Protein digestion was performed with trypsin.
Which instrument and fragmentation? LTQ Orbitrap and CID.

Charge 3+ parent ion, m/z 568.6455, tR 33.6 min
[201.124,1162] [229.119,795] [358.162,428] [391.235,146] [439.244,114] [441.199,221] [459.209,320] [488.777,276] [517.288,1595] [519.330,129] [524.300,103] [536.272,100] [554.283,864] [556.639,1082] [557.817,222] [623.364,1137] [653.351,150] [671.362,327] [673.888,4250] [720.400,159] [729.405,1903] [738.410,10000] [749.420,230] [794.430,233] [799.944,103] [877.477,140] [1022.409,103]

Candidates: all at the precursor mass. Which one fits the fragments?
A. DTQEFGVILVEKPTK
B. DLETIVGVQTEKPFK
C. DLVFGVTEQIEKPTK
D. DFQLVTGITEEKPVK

B.

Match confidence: high
Identified fragments:
201.124 a2
229.119 b2
358.162 b3
391.235 y3
439.244 y7^2+
441.199 b4-18
459.209 b4
488.777 y8^2+
517.288 y9^2+
519.330 y4
554.283 b5-18
557.817 y10-18^2+
623.364 y11^2+
653.351 b6-18
671.362 b6
673.888 y12^2+
729.405 y13-18^2+
738.410 y13^2+
749.420 y6
877.477 y7